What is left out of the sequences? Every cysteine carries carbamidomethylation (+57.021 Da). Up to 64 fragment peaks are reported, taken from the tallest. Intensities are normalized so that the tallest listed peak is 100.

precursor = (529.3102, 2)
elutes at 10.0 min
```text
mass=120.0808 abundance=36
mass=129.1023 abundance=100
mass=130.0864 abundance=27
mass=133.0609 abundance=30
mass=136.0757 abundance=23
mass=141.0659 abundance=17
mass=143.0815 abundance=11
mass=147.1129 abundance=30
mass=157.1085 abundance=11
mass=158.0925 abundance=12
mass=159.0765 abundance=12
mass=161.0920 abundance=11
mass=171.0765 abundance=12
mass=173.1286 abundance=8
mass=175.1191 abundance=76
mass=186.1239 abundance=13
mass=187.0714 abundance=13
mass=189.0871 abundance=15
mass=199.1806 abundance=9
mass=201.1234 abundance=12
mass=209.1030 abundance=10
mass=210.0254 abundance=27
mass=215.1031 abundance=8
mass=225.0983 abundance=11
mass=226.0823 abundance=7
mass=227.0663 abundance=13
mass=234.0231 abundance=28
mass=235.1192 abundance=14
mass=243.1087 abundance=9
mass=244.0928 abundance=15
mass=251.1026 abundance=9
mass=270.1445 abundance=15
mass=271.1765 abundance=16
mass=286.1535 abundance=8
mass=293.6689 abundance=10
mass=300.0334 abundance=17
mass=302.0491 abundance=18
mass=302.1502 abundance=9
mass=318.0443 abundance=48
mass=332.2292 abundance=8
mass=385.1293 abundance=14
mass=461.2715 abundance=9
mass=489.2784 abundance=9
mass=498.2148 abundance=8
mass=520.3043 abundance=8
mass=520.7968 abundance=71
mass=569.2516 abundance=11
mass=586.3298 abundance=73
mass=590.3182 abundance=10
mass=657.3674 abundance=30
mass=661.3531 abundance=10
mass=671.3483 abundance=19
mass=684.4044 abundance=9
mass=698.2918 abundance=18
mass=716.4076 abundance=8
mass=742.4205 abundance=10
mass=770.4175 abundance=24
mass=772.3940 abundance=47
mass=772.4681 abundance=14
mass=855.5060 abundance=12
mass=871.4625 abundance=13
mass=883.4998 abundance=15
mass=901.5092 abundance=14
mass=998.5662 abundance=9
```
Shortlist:
1. RESVGAAVLR (prob. 0.99)
Molecular formula: C44H80N16O14; Calculated mass: 1056.6040 Da; Error: +1.8 ppm; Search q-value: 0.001; Order not shown by the fragments: S3-A7
Ions assigned:
y1-H2O	157.1085
y1-NH3	158.0925
y1	175.1191
y2-NH3	271.1765
b2	286.1535
precursor-H2O 2+	520.3043
precursor-NH3 2+	520.7968
b7	671.3483
a8	742.4205
b8	770.4175
y8	772.4681
a9	855.5060
b9	883.4998
y9	901.5092

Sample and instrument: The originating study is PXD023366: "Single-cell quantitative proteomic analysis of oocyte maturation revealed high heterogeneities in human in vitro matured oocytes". Derived from Homo sapiens. Sample details: material: oocyte (single cell); time: metaphase II; treatment: in vitro maturation. Cleaved with trypsin. Tandem mass spectra were obtained on Q Exactive HF by means of HCD fragmentation.